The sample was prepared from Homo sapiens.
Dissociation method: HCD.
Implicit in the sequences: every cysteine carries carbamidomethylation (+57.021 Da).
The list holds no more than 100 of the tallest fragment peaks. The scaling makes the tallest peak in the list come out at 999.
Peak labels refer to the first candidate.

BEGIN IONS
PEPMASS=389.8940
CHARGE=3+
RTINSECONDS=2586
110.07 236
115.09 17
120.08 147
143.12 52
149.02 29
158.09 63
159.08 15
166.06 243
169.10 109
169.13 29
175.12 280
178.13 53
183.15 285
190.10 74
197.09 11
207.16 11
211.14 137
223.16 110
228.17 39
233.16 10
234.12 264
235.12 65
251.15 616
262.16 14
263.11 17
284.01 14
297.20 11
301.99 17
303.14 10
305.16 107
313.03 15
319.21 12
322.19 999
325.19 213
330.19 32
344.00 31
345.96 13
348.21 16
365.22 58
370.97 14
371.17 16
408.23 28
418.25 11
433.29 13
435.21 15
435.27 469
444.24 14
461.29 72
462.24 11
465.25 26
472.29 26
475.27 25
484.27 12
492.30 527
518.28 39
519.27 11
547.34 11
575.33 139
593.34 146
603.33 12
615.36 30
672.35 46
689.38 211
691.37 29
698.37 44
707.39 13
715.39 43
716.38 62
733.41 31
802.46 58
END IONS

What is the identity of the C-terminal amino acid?
It is arginine (R).

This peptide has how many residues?
Peptide length = 10 residues.

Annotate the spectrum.
y1 (175.12), y2 (322.19), y3 (435.27), y4 (492.30), y5 (593.34), y6 (707.39), b2 (251.15), b3 (348.21), b4 (461.29), b5 (575.33), b7 (733.41), y1-NH3 (158.09), y2-NH3 (305.16), y3-NH3 (418.25), y4-NH3 (475.27), y6-H2O (689.38), y7-H2O (802.46), b3-H2O (330.19), b7-H2O (715.39), b7-NH3 (716.38), a2 (223.16), a4 (433.29), a5 (547.34), TG internal (159.08), PL-CO internal (183.15), PL internal (211.14), HP internal (235.12), PLN internal (325.19), imm(H) (110.07), imm(F) (120.08)

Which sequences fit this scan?
IHPLNTGLFR, probability 0.99